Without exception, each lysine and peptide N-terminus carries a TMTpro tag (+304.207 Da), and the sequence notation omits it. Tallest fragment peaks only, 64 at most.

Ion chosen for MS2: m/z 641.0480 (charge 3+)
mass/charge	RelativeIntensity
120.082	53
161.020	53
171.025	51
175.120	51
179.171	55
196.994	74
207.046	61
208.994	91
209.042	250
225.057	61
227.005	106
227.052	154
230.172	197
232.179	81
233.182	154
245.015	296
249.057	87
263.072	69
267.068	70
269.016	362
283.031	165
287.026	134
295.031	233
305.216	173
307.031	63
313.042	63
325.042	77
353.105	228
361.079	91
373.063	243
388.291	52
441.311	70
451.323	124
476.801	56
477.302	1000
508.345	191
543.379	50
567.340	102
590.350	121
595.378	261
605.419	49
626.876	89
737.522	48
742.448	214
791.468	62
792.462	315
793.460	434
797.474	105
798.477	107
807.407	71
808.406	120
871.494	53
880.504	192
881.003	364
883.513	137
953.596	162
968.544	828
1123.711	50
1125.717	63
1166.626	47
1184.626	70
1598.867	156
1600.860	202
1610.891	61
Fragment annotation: y1 +K 451.323; y2 +G 508.345; y3 +S 595.378; y4 +F 742.448; y5 +E 871.494; y6 +P 968.544; y8 +TD 1184.626; b1 +K 737.522; b3 +TD 953.596; b3(2+) 477.302; b5(2+) +PE 590.350; imm. F 120.082; whole tag 305.216
Leading candidate: KTDPEFSGK
Confidence in the match: 99%
Mods: only the fixed ones
Molecular formula: C68[13C]21H144N14[15N]6O25
Error: +4.3 ppm
Share of listed intensity explained: 33%
Bonds covered: 7 of 8
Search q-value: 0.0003
Source protein: G protein-regulated inducer of neurite outgrowth 1 (Gprin1, Q3UNH4)
Protein positions: 246-254
Organism: Mus musculus
Observed mass: 1920.122 Da
Residues the ladder does not order: T2-D3

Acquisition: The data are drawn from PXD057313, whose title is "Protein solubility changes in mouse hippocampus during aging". The biological material was derived from Mus musculus. Conditions of this sample: run type: fraction series; material: hippocampus; fraction: 1. The peptides come from proteins digested with trypsin. The measurements used Orbitrap Exploris 480 as the mass spectrometer and HCD for fragmentation.